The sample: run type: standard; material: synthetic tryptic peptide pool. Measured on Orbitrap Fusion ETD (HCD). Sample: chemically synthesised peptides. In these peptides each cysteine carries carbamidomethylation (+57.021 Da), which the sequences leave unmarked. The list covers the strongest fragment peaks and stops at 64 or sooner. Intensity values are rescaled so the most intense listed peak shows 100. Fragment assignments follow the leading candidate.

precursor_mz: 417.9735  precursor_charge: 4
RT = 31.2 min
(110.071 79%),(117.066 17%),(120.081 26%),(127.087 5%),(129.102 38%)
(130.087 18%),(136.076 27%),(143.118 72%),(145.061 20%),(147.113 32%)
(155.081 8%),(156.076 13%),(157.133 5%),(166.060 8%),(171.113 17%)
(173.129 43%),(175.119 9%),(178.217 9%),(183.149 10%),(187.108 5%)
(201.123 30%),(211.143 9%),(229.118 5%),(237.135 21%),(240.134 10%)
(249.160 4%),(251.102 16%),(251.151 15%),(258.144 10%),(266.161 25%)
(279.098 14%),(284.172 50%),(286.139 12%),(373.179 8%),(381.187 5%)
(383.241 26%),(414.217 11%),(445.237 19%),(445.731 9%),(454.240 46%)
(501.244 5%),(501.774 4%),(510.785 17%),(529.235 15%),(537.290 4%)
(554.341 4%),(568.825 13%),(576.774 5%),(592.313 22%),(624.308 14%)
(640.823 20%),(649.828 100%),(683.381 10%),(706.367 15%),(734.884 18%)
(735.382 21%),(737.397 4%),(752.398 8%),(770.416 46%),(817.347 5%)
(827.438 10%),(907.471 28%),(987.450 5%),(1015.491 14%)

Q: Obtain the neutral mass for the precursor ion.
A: A neutral mass of 1667.865 Da follows from (m/z − 1.00728) × 4.

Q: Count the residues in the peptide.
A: The peptide has 15 residues.

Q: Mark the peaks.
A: 147.113: y1 +K, 284.172: y2 +H, 383.241: y3 +V, 683.381: y6 +NSV, 770.416: y7 +S, 907.471: y8 +H, 454.240: y8 2+, 510.785: y9 2+ +L, 592.313: y10 2+ +Y, 649.828: y11 2+ +D, 706.367: y12 2+ +L, 734.884: y13 2+ +G, 201.123: b2 +LS, 258.144: b3 +G, 129.102: y1-H2O, 130.087: y1-NH3, 266.161: y2-H2O, 752.398: y7-H2O, 445.237: y8-H2O 2+, 445.731: y8-NH3 2+, 501.774: y9-H2O 2+, 640.823: y11-H2O 2+, 240.134: b3-H2O, 173.129: a2, 117.066: int. SG-CO, 143.118: int. GL-CO, 145.061: int. SG, 171.113: int. GL, 187.108: int. SV, 229.118: int. LD, 237.135: int. VH, 251.102: int. DY-CO, 251.151: int. LH, 279.098: int. DY, 286.139: int. GLD, 414.217: int. YLH, 501.244: int. YLHS, 529.235: int. DYLH, 110.071: imm H, 136.076: imm Y, 735.382: y13 2+ iso1

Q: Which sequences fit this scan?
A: LSGLDYLHSNSVVHK, confident